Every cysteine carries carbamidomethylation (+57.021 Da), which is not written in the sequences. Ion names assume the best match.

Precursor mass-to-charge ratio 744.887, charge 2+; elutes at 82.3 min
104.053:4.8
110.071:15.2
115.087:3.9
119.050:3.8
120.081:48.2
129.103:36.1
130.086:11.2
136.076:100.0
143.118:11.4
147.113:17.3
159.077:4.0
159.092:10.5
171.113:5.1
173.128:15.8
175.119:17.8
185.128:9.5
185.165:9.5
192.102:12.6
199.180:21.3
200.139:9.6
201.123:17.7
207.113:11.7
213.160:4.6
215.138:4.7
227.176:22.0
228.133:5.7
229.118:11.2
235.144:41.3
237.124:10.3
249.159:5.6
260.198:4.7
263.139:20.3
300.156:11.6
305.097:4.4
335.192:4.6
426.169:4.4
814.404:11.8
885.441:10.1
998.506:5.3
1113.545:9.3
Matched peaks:
Imm-Y: 136.076
Imm-F: 120.081
a2: 235.144
y1-H2O: 129.103
b2: 263.139
internal ID-CO: 201.123
y1: 147.113
y6: 814.404
internal DLA: 300.156
internal ID: 229.118
y1-NH3: 130.086
y7: 885.441
internal LA: 185.128
y9: 1113.545
y8: 998.506
y2: 260.198
internal FYD: 426.169
Top hit: VYIDLAFYDELK 99%
Mods: none; Formula: C72H105N13O21; Matched intensity: 63%; Cleavages seen: 7 of 11; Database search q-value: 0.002; Order not shown by the fragments: V1-Y2, F7-E10

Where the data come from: The sample was prepared from Hyphomicrobium sp. MC8b. Recorded for this sample: strain: MC8b; material: cells; medium: mineral minimal medium; time: exponential phase; genome: PRJEB40967. Protease used: trypsin. Spectra from Q Exactive HF.